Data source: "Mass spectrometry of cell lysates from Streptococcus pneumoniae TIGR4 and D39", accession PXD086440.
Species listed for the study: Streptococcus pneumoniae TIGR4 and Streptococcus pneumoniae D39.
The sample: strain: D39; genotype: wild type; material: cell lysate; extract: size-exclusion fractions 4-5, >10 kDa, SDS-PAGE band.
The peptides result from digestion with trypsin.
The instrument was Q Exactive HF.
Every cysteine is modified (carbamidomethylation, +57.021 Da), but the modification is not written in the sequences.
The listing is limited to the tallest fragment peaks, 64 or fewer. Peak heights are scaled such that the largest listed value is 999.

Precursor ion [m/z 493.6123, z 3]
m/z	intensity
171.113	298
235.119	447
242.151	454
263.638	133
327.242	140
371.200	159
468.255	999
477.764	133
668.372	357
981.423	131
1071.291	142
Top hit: LGAIVEEVSLPHSK, probable, 90%
Mods: none | Formula: C66H111N17O21 | Monoisotopic mass: 1477.8140 Da | Precursor error: +0.7 ppm | Share of listed intensity explained: 80% | Source protein: Glutamyl-tRNA(Gln) amidotransferase subunit A (gatA, Q04M41) | Residues: 288-301 | Protein's organism: Streptococcus pneumoniae | Precursor neutral mass: 1477.815 Da | Residues the ladder does not order: L1-G2, I4-V8, S9-L10, H12-K14
Peak labels: [(171.11, "b2"), (235.12, "int(PH)"), (242.15, "b3"), (371.20, "y3"), (468.26, "y4"), (668.37, "y6")]